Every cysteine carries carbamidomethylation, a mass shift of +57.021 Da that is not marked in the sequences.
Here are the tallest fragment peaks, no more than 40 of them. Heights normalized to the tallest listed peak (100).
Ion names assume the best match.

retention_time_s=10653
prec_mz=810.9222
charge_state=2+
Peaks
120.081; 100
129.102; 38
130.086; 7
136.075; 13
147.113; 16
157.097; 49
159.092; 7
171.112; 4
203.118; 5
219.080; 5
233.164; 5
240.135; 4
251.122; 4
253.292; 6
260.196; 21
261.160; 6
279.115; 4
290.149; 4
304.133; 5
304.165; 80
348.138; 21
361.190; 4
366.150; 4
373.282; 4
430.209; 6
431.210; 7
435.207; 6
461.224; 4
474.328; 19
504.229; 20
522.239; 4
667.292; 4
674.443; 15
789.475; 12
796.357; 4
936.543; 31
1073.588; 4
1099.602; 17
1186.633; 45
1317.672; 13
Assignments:
  147.113 y1 +K
  260.196 y2 +L
  373.282 y3 +I
  474.328 y4 +T
  674.443 y6 +SL
  789.475 y7 +D
  936.543 y8 +F
  1099.602 y9 +Y
  1186.633 y10 +S
  1317.672 y11 +M
  157.097 b1 +(carb)-L
  304.165 b2 +F
  435.207 b3 +M
  522.239 b4 +S
  130.086 y1-NH3
  504.229 b4-H2O
  667.292 b5-H2O
  129.102 a1
  219.080 int. MS
  251.122 int. FM-CO
  279.115 int. FM
  348.138 int. FMS-H2O
  366.150 int. FMS
  120.081 immonium F
  136.075 immonium Y
Ranking: {"(carb)-LFMSYFDSLTILK": "probable"}
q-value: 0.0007
Species: Nematostella vectensis
Observed mass: 1619.830 Da

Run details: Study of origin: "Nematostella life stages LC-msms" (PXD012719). The sample was obtained from Nematostella vectensis. Digested with trypsin. Instrument: Q Exactive, HCD.